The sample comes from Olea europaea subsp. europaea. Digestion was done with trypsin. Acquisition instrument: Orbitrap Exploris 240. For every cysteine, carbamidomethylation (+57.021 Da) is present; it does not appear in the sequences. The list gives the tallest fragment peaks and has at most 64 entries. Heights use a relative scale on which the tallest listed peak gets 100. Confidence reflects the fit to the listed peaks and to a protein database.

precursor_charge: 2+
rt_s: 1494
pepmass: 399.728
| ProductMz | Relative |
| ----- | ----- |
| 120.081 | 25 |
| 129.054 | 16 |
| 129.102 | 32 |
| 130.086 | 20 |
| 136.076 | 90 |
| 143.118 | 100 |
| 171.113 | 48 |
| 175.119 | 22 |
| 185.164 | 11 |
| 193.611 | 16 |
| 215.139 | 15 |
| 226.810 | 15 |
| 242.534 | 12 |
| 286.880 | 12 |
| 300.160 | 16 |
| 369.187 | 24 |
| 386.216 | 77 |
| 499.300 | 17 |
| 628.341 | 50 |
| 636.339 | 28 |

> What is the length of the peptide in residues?
Residues: 8.

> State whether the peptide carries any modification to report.
No, none to report.

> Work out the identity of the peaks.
[(175.12, "y1"), (386.22, "y4"), (193.61, "y4(2+)"), (499.30, "y5"), (628.34, "y6"), (171.11, "b2"), (300.16, "b3"), (369.19, "y4-NH3"), (143.12, "a2")]

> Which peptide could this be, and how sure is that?
GIELPGGR (prob. 0.95)